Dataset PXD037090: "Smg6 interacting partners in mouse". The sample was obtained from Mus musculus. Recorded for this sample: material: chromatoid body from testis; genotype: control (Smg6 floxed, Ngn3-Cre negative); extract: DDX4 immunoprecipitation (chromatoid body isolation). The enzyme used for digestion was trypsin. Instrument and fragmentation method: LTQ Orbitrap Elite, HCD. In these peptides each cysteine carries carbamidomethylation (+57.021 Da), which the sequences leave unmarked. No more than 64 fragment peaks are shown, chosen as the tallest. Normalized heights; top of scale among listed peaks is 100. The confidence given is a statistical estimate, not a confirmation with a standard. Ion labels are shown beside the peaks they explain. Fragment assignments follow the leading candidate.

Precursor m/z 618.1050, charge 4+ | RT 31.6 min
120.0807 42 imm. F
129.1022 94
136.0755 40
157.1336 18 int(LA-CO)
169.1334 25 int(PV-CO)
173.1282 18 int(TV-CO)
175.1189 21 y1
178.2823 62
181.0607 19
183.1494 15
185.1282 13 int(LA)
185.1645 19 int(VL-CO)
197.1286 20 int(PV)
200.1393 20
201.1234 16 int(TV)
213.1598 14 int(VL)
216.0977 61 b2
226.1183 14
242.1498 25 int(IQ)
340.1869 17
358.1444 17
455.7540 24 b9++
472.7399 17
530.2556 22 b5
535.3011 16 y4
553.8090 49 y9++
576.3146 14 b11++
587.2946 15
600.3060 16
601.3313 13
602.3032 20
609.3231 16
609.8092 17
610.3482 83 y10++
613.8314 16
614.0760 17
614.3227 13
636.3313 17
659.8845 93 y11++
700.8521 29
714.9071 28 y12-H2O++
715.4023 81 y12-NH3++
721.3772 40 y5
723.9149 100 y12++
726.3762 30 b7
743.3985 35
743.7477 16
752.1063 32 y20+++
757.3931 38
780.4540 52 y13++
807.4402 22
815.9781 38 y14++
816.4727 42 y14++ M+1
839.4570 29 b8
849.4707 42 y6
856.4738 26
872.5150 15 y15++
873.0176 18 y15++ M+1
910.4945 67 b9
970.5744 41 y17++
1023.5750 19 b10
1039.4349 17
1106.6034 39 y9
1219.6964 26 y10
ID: SQADKPVLAIQVLGTVKWFNVR [very high]
Molecular formula: C114H185N31O30
Calculated mass: 2468.3904 Da
Precursor mass error: +0.2 ppm
Organism: Mus musculus
Measured neutral mass: 2468.391 Da
Stretches of unproven order: S1-Q2, A3-K5, P6-V7, G14-V16, F19-V21